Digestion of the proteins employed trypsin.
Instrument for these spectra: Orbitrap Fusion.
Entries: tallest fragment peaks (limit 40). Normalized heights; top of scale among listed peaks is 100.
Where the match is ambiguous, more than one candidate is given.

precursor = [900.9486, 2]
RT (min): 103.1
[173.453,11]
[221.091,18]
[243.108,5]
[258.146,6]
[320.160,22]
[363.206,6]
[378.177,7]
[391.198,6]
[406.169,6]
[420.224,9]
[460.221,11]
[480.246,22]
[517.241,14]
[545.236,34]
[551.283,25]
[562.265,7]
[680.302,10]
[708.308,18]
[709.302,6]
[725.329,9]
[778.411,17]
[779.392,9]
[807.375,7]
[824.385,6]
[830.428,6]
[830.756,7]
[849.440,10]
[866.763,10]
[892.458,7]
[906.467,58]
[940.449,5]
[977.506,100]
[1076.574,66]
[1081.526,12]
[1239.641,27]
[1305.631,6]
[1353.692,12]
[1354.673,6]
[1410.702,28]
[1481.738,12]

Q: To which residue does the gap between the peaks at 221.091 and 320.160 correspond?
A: That is a gap of 99.069, so it matches valine (V) (residue mass 99.068).

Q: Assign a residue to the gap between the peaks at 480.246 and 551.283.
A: Gap of 71.037 observed, consistent with residue mass 71.037 for alanine (A).

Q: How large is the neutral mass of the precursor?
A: That works out to 1799.883 Da: (m/z − 1.00728) × 2.

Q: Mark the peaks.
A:
mz,ion
977.506,y10
1076.574,y11
906.467,y9
545.236,b6-NH3
1410.702,y14
1239.641,y12
551.283,y5
480.246,y4
320.160,b3
221.091,b2
708.308,b7-NH3
778.411,y7
1481.738,y15
1353.692,y13
849.440,y8
725.329,b7
807.375,b8-NH3
562.265,b6
258.146,y2-H2O
391.198,b4
363.206,a4
243.108,internal AGN

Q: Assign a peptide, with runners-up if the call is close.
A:
1. YGVAGNYVAGANIAGFEK, probability 0.99

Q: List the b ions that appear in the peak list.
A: b2, b3, b4, b6 and b7.

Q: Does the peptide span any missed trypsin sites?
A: Count: 0.

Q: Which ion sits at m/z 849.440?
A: At m/z 849.440: y8, corresponding to the last 8 residues (ANIAGFEK), charge 1+.

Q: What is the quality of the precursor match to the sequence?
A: We calculate m/z 900.9494, so the error is -0.9 ppm.